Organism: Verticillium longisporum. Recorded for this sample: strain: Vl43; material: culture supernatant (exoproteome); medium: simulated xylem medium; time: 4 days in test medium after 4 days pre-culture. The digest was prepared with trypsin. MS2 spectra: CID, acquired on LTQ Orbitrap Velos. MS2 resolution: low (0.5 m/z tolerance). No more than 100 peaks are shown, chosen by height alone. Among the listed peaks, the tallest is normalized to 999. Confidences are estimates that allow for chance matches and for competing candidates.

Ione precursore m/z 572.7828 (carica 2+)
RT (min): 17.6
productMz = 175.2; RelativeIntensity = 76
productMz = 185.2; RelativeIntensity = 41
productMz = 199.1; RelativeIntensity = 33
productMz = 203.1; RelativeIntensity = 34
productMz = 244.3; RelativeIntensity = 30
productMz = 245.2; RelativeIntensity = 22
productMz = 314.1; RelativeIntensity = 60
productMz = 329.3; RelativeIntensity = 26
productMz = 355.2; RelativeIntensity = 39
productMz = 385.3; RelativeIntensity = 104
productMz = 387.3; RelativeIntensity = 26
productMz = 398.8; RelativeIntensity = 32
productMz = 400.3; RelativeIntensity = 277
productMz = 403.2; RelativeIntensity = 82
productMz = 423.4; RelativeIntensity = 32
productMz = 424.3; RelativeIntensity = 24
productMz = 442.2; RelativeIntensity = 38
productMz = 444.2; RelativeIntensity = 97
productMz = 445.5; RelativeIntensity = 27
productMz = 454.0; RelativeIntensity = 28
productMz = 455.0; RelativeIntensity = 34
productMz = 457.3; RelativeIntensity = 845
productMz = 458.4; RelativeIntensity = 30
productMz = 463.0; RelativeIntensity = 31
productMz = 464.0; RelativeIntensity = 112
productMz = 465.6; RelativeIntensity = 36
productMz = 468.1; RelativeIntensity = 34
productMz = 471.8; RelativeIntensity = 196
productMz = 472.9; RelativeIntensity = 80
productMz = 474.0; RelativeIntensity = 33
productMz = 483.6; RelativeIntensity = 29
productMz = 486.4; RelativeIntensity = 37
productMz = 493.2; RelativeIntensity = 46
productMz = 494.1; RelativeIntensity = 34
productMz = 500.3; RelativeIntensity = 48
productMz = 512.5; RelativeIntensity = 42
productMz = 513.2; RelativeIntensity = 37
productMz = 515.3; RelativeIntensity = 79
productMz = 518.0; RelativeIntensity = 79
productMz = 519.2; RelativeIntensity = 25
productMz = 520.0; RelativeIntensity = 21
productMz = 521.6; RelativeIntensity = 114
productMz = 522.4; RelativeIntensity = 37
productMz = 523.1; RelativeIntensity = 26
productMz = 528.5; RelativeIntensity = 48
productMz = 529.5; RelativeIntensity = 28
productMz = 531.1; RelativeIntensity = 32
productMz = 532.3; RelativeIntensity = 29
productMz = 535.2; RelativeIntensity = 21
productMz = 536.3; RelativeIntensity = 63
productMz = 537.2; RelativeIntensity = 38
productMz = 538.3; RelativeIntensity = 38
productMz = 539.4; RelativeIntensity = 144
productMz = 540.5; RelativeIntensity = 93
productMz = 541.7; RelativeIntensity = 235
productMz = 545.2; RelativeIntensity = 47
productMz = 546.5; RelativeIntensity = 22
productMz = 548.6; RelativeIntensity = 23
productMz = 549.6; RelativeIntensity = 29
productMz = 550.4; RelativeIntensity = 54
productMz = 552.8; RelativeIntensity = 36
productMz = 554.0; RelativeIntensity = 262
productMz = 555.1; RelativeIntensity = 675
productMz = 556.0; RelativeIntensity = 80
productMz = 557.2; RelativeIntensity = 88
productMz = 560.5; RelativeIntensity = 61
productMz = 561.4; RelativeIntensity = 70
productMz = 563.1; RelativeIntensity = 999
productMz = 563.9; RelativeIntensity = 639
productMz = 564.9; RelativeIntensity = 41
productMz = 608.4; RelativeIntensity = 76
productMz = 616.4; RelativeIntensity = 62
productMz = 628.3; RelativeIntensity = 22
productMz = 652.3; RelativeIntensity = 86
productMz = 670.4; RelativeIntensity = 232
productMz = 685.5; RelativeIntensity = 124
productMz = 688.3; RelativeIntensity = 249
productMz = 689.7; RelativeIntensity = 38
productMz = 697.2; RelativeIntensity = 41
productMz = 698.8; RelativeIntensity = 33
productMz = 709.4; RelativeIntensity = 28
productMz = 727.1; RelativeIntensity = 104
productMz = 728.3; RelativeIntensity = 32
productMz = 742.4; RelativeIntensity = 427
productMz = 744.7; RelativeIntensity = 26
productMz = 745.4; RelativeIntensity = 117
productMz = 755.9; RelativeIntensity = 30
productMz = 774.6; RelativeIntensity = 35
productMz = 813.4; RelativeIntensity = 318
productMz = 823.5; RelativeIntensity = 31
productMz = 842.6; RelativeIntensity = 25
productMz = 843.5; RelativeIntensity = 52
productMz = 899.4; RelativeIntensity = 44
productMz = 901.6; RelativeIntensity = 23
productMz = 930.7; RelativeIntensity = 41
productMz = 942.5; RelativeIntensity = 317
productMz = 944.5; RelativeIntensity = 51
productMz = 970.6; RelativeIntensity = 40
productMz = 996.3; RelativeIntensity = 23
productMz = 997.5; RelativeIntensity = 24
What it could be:
1) TTEAGDLGPQR, probability 99%
Modifications: none | Formula: C46H77N15O19 | Bonds covered: 7 of 10 | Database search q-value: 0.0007
Peak labels: b(2)-H2O 185.2, b(2) 203.1, b(3)-H2O 314.1, b(4)-H2O 385.3, y(3) 400.3, b(4) 403.2, b(5)-H2O 442.2, y(4) 457.3, y(4) isotope 458.4, y(9)++ 471.8, b(6)-H2O 557.2, b(7)-H2O 670.4, y(6) 685.5, b(7) 688.3, y(7) 742.4, b(8) 745.4, y(8) 813.4, y(9) 942.5, b(10) 970.6